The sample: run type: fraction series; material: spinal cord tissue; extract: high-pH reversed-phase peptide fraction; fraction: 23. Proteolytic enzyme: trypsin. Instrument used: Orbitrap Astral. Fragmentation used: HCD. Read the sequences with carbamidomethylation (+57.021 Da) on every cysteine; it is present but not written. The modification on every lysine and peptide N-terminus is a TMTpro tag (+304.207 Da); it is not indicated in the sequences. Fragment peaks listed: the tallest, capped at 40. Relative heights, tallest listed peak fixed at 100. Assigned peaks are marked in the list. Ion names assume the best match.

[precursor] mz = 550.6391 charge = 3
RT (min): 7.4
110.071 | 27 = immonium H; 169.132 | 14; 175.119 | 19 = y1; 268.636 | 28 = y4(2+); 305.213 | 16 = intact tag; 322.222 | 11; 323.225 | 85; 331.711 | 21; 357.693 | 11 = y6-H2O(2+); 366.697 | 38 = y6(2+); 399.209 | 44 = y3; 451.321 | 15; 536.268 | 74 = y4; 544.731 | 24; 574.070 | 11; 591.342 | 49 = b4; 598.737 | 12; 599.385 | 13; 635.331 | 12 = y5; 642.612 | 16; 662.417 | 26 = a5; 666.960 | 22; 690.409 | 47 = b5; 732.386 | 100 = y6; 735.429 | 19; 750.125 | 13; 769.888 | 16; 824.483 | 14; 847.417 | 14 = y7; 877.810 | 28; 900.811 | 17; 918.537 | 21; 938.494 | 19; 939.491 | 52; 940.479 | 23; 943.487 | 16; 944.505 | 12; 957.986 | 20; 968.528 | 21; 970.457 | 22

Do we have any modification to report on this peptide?
No modification to report.

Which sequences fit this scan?
1. ATGGVIDPVHSHR 99%

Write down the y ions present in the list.
y1, y3, y4, y5, y6 and y7.

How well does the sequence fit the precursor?
Theoretical m/z = 550.6396, thus error = -0.9 ppm.